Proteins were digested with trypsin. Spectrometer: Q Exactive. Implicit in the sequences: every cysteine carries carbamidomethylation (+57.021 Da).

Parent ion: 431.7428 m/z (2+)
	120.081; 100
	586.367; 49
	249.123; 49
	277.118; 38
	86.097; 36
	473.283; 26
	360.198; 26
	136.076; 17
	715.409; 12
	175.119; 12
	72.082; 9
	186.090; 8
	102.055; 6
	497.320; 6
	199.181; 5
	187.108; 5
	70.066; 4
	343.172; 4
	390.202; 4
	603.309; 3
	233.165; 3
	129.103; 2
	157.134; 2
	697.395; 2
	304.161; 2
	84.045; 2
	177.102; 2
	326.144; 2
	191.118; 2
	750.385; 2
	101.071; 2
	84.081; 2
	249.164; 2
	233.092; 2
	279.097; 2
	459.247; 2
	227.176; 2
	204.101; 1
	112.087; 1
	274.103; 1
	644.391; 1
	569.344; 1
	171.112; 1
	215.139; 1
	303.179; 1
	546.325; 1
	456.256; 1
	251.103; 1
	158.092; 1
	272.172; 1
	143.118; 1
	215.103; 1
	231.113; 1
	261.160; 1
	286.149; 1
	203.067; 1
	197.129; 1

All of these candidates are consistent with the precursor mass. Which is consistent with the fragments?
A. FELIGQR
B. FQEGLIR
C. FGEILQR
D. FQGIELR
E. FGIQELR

Answer: A
Matching the b and y ions to the spectrum gives 8 for A, 2 for B, 3 for C, 2 for D and 2 for E.

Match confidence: 99%
Peak identities: {"175.119": "y1 +R", "303.179": "y2 +Q", "360.198": "y3 +G", "473.283": "y4 +I", "586.367": "y5 +L", "715.409": "y6 +E", "277.118": "b2 +FE", "390.202": "b3 +L", "158.092": "y1-NH3", "286.149": "y2-NH3", "343.172": "y3-NH3", "456.256": "y4-NH3", "569.344": "y5-NH3", "697.395": "y6-H2O", "249.123": "a2", "143.118": "internal-IG-CO", "171.112": "internal-IG", "199.181": "internal-LI-CO", "227.176": "internal-LI", "84.045": "imm(E-H2O)", "86.097": "imm(L/I)", "101.071": "imm(Q)", "102.055": "imm(E)", "112.087": "imm(R-NH3)", "120.081": "imm(F)"}